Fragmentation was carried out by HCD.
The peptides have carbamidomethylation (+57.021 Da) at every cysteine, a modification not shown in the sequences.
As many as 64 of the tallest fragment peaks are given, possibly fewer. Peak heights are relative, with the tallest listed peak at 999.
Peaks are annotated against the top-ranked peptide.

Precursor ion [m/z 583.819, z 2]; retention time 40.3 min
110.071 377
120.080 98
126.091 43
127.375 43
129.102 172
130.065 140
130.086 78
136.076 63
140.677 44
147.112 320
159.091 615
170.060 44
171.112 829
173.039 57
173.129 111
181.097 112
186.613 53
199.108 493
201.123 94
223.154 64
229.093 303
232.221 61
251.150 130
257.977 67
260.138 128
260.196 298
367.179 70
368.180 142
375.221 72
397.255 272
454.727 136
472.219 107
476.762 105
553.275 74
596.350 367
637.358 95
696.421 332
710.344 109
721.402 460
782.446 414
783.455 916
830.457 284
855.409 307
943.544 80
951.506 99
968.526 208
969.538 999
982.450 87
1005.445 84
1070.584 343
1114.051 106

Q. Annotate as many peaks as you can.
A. y1 +K = 147.112; y2 +L = 260.196; y3 +H = 397.255; y5 +AQ = 596.350; y7 +SV = 782.446; y8 +W = 968.526; b2 +PT = 199.108; b4 +WS = 472.219; y1-18 = 129.102; y1-17 = 130.086; y8-17 = 951.506; b2-18 = 181.097; b3-18 = 367.179; b5-18 = 553.275; a2 = 171.112; int HL-28 = 223.154; int HL = 251.150; imm H = 110.071; imm W = 159.091

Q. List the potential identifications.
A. PTWSVAQHLK
Estimated confidence: very high, 99%
Runners-up: n/a